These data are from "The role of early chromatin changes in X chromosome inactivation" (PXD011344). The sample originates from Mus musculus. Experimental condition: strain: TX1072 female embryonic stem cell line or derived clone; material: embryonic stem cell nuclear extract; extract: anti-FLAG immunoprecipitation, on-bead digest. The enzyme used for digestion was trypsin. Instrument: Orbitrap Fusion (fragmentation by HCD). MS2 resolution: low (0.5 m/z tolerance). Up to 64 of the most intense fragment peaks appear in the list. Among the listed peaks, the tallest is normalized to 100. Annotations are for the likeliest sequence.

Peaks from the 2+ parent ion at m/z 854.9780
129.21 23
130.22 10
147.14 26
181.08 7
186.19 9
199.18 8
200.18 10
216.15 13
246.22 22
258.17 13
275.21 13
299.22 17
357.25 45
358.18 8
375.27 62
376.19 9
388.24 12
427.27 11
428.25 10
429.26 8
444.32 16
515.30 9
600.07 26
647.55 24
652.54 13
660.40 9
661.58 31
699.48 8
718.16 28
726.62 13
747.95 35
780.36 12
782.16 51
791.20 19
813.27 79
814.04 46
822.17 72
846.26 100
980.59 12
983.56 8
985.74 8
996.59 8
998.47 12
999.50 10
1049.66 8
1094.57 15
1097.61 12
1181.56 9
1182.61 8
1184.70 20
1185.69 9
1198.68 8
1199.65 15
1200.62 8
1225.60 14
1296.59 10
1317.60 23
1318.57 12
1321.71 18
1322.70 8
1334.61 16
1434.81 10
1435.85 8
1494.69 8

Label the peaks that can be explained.
y1 +K = 147.14, y2 +Q = 275.21, y3 +L = 388.24, y9 = 1049.66, b3 +NLF = 375.27, b5 +ER = 660.40, b8 +PLL = 983.56, b9 +N = 1097.61, b10 +S = 1184.70, b11 +H = 1321.71, b11++ = 661.58, b12 +L = 1434.81, b12++ = 718.16, b13++ +Q = 782.16, y1-H2O = 129.21, y2-NH3 = 258.17, b3-H2O = 357.25, a2 = 200.18, p-H2O++ = 846.26, b3 iso1 = 376.19, b10 iso1 = 1185.69, b11 iso1 = 1322.70, b12 iso1 = 1435.85

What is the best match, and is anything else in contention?
NLFERPLLNSHLQK (confidence 99%)

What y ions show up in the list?
y1, y2, y3 and y9.

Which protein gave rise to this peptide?
RecQ-like DNA helicase BLM (Blm, O88700), residues 490 to 503.

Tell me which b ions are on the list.
b3, b5, b8, b9, b10, b11, b12 and b13.

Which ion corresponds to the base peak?
That peak, m/z 846.26, is p-H2O++: the whole peptide after loss of water.